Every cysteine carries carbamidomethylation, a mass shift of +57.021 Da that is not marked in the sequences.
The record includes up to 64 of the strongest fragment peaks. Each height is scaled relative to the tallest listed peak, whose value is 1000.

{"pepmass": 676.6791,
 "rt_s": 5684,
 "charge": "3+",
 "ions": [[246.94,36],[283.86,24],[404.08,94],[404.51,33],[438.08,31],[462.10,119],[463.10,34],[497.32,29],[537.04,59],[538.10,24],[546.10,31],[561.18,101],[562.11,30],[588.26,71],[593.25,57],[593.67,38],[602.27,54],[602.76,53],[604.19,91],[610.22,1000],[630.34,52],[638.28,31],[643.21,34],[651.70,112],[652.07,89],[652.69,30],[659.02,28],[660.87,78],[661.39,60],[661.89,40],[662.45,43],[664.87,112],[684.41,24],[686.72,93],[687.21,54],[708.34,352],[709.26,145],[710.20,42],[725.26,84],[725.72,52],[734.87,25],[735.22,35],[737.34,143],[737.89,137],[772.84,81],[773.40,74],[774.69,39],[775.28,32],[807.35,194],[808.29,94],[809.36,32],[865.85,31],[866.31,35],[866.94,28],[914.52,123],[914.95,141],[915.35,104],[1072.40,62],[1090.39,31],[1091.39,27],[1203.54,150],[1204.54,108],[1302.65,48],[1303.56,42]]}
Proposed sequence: EAPWATIDHSLVFVPMSK
Reliability: about even, 50%
Close rivals: EAPWATLDHSLVFVPMSK - about even, 50%
Explained peaks, taking the likeliest candidate: 610.22 = y16+++; 708.34 = y6+; 807.35 = y7+; 1203.54 = b11-H2O+; 709.26 = y6+ isotope; 737.34 = y13++; 914.95 = y16++; 462.10 = y4+; 651.70 = b12-H2O++; 1204.54 = b11-H2O+ isotope; 561.18 = y5+; 404.08 = y7++; 808.29 = y7+ isotope; 686.72 = y12++; 725.26 = b13-H2O++; 772.84 = y14++; 660.87 = b12++; 630.34 = y11++; 1302.65 = b12-H2O+; 1303.56 = b12-H2O+ isotope; 463.10 = y4+ isotope; 865.85 = y15++; 638.28 = b6-H2O+; 1090.39 = b10-H2O+; 562.11 = y5+ isotope

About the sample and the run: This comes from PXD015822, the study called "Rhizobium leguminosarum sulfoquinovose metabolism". The analysed material came from Rhizobium cf. leguminosarum. Experimental condition: material: whole cell lysate; treatment: sulfoquinovose. The protease used was trypsin. Fragment spectra were generated by CID and measured on LTQ Orbitrap Elite. Low-resolution MS/MS; allow 0.5 m/z on fragment masses.